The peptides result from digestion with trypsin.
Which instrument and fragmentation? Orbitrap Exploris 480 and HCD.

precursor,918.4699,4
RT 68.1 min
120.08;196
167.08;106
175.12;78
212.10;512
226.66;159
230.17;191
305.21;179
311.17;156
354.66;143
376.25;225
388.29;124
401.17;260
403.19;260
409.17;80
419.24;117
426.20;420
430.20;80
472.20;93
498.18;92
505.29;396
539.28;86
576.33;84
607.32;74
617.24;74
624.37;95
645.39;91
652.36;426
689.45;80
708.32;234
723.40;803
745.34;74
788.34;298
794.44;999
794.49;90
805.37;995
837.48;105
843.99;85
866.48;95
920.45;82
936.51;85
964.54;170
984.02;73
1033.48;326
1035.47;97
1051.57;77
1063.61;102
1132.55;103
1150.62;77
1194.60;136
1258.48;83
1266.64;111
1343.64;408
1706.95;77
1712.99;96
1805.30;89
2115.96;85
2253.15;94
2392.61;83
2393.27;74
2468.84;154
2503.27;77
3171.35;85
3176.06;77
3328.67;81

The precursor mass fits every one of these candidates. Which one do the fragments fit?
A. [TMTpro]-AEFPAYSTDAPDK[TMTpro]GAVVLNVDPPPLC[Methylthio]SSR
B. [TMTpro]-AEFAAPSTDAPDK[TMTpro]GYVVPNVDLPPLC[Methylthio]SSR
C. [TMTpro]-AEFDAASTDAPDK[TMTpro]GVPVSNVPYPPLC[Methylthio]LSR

Selected: B, [TMTpro]-AEFAAPSTDAPDK[TMTpro]GYVVPNVDLPPLC[Methylthio]SSR.

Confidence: 99%
Fragment ions:
Imm-F	120.08
y1	175.12
PN internal	212.10
tag ion	305.21
VPN internal	311.17
y6^2	354.66
b1	376.25
PSTD internal	401.17
y7^2	403.19
PNVD internal	426.20
PSTDA internal	472.20
y4	498.18
b2	505.29
PNVDL internal	539.28
a3	624.37
PDK[TMTpro] internal	645.39
b3	652.36
y6	708.32
b4	723.40
y7-NH3	788.34
b5	794.44
y7	805.37
PDK[TMTpro]GYV internal	964.54
b14^2	984.02
y9	1033.48
y10	1132.55
b9	1194.60
y12	1343.64